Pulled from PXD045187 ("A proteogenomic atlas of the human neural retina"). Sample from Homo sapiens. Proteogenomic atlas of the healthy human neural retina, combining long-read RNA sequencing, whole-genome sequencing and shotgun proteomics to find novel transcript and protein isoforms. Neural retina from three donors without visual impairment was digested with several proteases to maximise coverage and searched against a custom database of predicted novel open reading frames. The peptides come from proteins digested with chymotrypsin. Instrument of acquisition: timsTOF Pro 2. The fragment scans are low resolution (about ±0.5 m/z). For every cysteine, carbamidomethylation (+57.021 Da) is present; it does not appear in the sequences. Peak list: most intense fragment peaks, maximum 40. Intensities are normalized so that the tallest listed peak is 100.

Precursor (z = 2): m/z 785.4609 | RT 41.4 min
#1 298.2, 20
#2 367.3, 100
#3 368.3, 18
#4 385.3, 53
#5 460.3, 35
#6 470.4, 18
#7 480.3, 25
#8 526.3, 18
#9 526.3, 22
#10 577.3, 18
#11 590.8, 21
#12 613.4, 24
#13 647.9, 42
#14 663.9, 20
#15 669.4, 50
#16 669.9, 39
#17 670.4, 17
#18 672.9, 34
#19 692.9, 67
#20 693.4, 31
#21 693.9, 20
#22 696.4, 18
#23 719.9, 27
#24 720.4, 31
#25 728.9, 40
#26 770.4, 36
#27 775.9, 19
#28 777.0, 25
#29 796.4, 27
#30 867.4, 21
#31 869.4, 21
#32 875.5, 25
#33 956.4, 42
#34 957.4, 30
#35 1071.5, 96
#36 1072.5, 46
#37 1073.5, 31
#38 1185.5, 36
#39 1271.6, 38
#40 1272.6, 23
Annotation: 460.3 (y_4), 526.3 (b_5), 669.4 (b_13(2+)), 696.4 (b_7), 719.9 (b_14(2+) or y_14-18(2+)), 728.9 (y_14(2+))
Proposed sequence: ILGQNGISDLVKVTL (98%)
Modifications: none; Chemical formula: C70H124N18O22; Monoisotopic mass: 1568.9138 Da; Precursor mass error: -4.1 ppm; Share of listed intensity explained: 14%; Bonds covered: 5 of 14; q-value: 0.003; Protein's organism: Homo sapiens; Observed mass: 1568.907 Da; Peptide ends: one end was not made by the enzyme; Residues whose order the peaks leave open: L2-N5, G6-I7, S8-V11, K12-V13, T14-L15